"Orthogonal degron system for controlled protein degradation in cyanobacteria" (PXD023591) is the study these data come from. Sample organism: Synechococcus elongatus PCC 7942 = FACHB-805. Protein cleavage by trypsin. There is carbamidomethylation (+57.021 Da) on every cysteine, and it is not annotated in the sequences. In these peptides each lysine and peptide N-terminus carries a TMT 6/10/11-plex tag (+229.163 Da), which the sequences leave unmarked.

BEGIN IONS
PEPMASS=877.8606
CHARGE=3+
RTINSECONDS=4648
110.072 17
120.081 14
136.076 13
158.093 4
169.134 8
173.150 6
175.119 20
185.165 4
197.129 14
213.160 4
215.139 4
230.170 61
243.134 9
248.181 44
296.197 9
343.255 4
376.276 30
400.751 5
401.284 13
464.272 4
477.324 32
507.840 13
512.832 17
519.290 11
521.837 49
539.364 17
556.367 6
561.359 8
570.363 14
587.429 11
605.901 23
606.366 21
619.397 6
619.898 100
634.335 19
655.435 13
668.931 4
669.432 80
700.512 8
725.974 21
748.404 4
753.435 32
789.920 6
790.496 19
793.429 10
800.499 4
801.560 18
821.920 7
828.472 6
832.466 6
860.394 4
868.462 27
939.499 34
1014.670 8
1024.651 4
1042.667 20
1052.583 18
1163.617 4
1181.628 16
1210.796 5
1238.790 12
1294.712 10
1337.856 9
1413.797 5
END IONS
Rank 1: KITPGSPVVIELADFETK [0.99]
Modified residues: only the fixed ones | Molecular formula: C113[13C]12H206N23[15N]3O34 | Calculated monoisotopic mass: 2630.5503 Da | Bonds covered: 15 of 17 | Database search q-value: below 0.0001 | Observed mass: 2630.560 Da
Matched peaks:
- 120.081: F immonium
- 169.134: internal-PV-CO
- 185.165: internal-VI-CO
- 197.129: internal-PV
- 213.160: internal-VI
- 215.139: internal-IT
- 230.170: cleaved tag
- 243.134: internal-IE
- 296.197: internal-PVV
- 376.276: y1+
- 401.284: b3++
- 477.324: y2+
- 512.832: b6-H2O++
- 521.837: b6++
- 561.359: b7-H2O++
- 570.363: b7++
- 587.429: b1+
- 606.366: y3+
- 619.898: b8++
- 669.432: b9++
- 700.512: b2+
- 725.974: b10++
- 753.435: y4+
- 790.496: b11++
- 801.560: b3+
- 868.462: y5+
- 939.499: y6+
- 1014.670: a6+
- 1024.651: b6-H2O+
- 1042.667: b6+
- 1052.583: y7+
- 1163.617: y8-H2O+
- 1181.628: y8+
- 1210.796: a8+
- 1238.790: b8+
- 1294.712: y9+
- 1337.856: b9+